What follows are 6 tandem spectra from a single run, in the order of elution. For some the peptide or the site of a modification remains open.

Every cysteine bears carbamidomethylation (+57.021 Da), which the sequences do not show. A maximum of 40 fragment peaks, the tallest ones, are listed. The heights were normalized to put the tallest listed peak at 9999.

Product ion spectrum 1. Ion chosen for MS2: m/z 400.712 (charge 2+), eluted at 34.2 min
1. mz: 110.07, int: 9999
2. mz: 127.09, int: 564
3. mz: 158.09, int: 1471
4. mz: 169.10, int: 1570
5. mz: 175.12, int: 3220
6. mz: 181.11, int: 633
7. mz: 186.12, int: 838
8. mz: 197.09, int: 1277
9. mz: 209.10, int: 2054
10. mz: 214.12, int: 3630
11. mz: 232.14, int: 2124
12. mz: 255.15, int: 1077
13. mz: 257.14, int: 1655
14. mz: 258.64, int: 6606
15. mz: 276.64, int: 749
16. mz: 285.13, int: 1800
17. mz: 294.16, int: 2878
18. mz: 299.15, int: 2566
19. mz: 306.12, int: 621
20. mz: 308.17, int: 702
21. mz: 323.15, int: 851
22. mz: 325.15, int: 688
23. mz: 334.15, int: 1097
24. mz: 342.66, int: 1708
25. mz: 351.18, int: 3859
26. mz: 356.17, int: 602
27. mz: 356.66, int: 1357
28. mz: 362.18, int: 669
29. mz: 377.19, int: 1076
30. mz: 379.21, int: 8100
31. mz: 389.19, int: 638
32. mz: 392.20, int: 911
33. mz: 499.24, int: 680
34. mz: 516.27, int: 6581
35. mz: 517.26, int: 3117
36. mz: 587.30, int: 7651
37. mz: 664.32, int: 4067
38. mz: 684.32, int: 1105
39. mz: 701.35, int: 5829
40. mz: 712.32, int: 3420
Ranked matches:
1) VNAHFGR	secure, 99%
Chemical formula: C35H53N13O9
Bonds covered: 6 of 6
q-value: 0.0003
Order not fixed by the main ion series: none
Ions assigned: 110.07 imm. H | 379.21 y3 | 587.30 y5 | 258.64 y4^2+ | 516.27 y4 | 701.35 y6 | 351.18 y6^2+ | 214.12 b2 | 175.12 y1 | 294.16 y5^2+ | 232.14 y2 | 209.10 int(AH) | 285.13 int(HF) | 342.66 y6-NH3^2+ | 257.14 int(HF-CO) | 158.09 y1-NH3 | 197.09 b2-NH3 | 684.32 y6-NH3 | 392.20 precursor-NH3^2+ | 323.15 int(NAH) | 186.12 a2 | 499.24 y4-NH3 | 362.18 y3-NH3 | 181.11 int(AH-CO) | 356.17 int(AHF)

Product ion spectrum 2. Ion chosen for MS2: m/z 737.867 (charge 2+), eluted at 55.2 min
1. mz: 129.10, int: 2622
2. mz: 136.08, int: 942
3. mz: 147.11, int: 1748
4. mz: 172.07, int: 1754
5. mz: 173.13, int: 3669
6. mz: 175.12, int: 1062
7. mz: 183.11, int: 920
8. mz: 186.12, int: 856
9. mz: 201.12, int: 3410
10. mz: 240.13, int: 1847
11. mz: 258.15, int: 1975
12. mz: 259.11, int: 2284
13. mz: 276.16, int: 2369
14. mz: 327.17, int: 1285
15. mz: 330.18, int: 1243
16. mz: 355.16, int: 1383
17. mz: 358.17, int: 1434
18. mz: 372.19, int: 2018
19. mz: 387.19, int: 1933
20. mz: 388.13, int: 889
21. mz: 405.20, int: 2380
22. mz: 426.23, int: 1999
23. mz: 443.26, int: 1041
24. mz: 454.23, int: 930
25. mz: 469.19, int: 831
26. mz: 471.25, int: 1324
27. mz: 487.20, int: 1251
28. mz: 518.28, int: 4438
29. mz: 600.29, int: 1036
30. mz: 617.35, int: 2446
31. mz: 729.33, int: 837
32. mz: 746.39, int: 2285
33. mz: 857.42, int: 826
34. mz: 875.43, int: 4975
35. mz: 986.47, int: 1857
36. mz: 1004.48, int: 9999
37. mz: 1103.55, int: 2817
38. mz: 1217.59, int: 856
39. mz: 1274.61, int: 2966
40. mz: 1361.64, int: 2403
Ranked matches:
1) LSGNVEEEVLEEK	secure, 99%
Chemical formula: C62H103N15O26
Bonds covered: 12 of 12
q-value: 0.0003
Order not fixed by the main ion series: none
Ions assigned: 1004.48 y8 | 875.43 y7 | 518.28 y4 | 173.13 a2 | 201.12 b2 | 1274.61 y11 | 1103.55 y9 | 129.10 y1-H2O | 617.35 y5 | 1361.64 y12 | 405.20 y3 | 276.16 y2 | 746.39 y6 | 259.11 int(SGN) | 372.19 b4 | 258.15 b3 | 387.19 y3-H2O | 986.47 y8-H2O | 240.13 b3-H2O | 172.07 int(GN) | 147.11 y1 | 358.17 int(SGNV) | 355.16 b4-NH3 | 471.25 b5 | 487.20 int(VEEE) | 443.26 a5 | 454.23 b5-NH3 | 183.11 b2-H2O | 388.13 int(EEE) | 1217.59 y10 | 857.42 y7-H2O

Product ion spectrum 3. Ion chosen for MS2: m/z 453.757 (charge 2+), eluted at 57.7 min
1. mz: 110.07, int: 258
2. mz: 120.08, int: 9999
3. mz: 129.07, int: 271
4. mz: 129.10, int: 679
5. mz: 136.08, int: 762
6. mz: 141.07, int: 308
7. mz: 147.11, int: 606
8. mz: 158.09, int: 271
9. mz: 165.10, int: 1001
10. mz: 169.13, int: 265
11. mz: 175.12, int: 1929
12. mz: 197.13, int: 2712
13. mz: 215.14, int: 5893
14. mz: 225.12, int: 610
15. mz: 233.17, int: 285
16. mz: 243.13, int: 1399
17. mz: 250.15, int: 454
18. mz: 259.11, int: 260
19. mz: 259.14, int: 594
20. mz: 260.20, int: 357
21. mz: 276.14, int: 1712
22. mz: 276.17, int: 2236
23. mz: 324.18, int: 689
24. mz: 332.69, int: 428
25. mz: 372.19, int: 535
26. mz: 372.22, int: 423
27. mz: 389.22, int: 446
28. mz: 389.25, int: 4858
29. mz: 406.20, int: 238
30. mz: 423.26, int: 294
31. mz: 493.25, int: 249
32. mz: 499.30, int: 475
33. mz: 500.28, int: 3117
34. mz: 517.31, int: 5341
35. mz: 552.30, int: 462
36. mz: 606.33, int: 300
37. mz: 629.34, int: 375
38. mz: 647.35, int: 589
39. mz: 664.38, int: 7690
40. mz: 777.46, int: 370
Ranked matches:
1) ELFQLTR	secure, 99%
Chemical formula: C41H67N11O12
Bonds covered: 6 of 6
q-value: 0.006
Order not fixed by the main ion series: none
Ions assigned: 120.08 imm. F | 664.38 y5 | 215.14 a2 | 517.31 y4 | 389.25 y3 | 500.28 y4-NH3 | 276.17 y2 | 175.12 y1 | 276.14 int(FQ) | 243.13 b2 | 324.18 y5-NH3^2+ | 225.12 b2-H2O | 259.14 y2-NH3 | 647.35 y5-NH3 | 372.19 b3-H2O | 499.30 y4-H2O | 250.15 y4-H2O^2+ | 389.22 int(LFQ) | 332.69 y5^2+ | 372.22 y3-NH3 | 777.46 y6 | 158.09 y1-NH3

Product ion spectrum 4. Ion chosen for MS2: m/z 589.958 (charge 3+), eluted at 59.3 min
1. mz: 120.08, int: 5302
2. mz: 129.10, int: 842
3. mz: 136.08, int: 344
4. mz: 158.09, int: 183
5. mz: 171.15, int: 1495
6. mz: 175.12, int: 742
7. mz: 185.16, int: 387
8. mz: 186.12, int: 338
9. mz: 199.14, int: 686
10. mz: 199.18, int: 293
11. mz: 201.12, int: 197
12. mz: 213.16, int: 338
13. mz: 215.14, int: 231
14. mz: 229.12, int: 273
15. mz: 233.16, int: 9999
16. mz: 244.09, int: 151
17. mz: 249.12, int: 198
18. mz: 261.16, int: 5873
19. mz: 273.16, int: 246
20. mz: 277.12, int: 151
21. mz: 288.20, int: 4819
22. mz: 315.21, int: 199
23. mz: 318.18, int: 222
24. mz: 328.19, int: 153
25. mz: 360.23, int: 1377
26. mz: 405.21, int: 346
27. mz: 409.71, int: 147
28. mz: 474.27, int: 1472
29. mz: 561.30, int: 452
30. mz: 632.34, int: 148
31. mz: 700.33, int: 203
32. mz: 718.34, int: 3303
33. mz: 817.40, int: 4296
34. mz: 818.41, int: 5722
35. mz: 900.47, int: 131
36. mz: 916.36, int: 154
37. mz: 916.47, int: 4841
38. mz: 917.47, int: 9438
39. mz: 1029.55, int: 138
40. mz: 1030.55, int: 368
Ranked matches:
1) ILNEMATFESAGVSGKN	probable, 90%
Chemical formula: C75H122N20O27S
Bonds covered: 6 of 16
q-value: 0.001
Order not fixed by the main ion series: I1-S10, G12-V13
Ions assigned: 261.16 y2 | 818.41 b16^2+ | 120.08 imm. F | 561.30 y6 | 405.21 y4 | 199.18 a2 | 273.16 int(SGK) | 318.18 y3 | 632.34 y7
Likely co-fragmented peptide: FIVVEDADLR, charge 2, m/z 588.82; its peaks: 175.12 y1 | 288.20 y2 | 360.23 b3 | 474.27 y4 | 718.34 y6 | 817.40 y7 | 916.47 y8

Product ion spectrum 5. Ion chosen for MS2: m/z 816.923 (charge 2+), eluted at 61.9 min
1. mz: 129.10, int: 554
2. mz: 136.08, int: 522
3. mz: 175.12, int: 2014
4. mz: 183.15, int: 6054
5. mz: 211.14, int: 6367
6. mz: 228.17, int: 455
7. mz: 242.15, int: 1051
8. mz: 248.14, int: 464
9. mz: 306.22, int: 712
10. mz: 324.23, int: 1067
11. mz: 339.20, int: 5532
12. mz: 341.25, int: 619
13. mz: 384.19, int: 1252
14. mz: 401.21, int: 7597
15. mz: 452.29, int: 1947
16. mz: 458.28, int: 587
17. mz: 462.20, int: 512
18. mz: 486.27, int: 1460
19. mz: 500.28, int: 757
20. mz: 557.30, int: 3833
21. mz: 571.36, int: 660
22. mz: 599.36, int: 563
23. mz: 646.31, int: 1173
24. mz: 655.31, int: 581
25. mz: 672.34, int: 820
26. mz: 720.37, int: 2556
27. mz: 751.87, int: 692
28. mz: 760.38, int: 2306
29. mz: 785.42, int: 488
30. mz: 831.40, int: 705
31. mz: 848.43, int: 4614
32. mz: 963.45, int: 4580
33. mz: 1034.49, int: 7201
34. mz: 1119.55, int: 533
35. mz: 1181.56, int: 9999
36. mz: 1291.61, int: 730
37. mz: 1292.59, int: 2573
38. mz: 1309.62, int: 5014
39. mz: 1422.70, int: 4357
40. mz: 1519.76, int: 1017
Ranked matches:
1) IPLQFADQYGVPER	secure, 99%
Chemical formula: C75H113N19O22
Bonds covered: 12 of 13
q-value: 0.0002
Order not fixed by the main ion series: P12-E13
Ions assigned: 1181.56 y10 | 401.21 y3 | 1034.49 y9 | 211.14 b2 | 183.15 a2 | 339.20 int(PLQ) | 1309.62 y11 | 848.43 y7 | 963.45 y8 | 1422.70 y12 | 557.30 y5 | 1292.59 y11-NH3 | 720.37 y6 | 760.38 y13^2+ | 175.12 y1 | 452.29 b4 | 486.27 int(PLQF) | 384.19 y3-NH3 | 646.31 y11-H2O^2+ | 324.23 b3 | 242.15 int(LQ) | 1519.76 y13 | 672.34 int(PLQFAD) | 500.28 y4 | 1291.61 y11-H2O | 306.22 b3-H2O | 831.40 y7-NH3 | 751.87 y13-NH3^2+ | 571.36 a5 | 655.31 y11^2+ | 599.36 b5 | 136.08 imm. Y | 462.20 int(QFAD) | 785.42 b7

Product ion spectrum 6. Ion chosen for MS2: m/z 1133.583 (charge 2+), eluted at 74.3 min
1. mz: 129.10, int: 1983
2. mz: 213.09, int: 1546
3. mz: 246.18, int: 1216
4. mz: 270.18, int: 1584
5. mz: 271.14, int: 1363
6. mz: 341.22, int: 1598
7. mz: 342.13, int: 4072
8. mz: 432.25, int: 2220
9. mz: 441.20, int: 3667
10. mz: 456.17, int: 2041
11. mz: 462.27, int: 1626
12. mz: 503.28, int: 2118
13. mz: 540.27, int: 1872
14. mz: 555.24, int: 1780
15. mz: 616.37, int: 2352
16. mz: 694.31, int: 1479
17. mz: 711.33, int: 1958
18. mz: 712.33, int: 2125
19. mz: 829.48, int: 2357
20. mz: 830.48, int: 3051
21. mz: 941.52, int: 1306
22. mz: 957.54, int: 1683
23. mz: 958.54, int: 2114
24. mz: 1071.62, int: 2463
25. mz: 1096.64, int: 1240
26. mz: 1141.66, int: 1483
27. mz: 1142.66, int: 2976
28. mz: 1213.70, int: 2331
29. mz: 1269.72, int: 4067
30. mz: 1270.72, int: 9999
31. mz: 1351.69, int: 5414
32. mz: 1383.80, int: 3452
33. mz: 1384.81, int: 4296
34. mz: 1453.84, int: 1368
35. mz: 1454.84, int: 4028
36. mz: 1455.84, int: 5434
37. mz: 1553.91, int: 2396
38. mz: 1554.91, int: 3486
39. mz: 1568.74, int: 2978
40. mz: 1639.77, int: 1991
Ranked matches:
1) LMLGVLAGCPFSATLTGDSSIR	uncertain, 60%
Ions assigned: 1351.69 y13 | 1568.74 y15 | 1639.77 y16 | 462.27 y4

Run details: The proteins had been digested by trypsin. Instrument: Orbitrap Exploris 480 (fragmentation by HCD).